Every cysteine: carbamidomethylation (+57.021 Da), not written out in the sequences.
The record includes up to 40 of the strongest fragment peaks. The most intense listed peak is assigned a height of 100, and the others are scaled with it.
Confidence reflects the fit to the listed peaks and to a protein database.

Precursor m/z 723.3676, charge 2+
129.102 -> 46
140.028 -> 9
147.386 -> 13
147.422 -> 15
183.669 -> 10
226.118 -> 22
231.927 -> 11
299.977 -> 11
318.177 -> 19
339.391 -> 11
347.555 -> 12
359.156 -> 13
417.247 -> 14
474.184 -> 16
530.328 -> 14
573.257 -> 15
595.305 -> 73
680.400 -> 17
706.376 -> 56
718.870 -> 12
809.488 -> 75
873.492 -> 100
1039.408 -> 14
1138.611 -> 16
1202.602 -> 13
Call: DKDDVPM[Oxidation]VLVGNK (99%)
Mods: oxidation on M7
Calculated monoisotopic mass: 1444.7232 Da
Cleavages seen: 7 of 12
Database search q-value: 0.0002
Neutral mass: 1444.721 Da
Residues whose order the peaks leave open: D1-K2, P6-V8, G11-K13
Fragment matches:
- 318.177: y_3+
- 417.247: y_4+
- 530.328: y_5+
- 873.492: y_8+
- 1202.602: y_11+
- 359.156: b_3+
- 474.184: b_4+
- 573.257: b_5+
- 129.102: y_1-H2O+
- 809.488: y_8-CH4SO+
- 1138.611: y_11-CH4SO+
- 226.118: b_2-H2O+

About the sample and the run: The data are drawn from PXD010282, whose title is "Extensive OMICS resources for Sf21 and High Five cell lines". The study covers Spodoptera frugiperda and Trichoplusia ni. Proteins were proteolysed with trypsin. Fragment m/z values are singly charged equivalents where a charge could be assigned, and as recorded otherwise.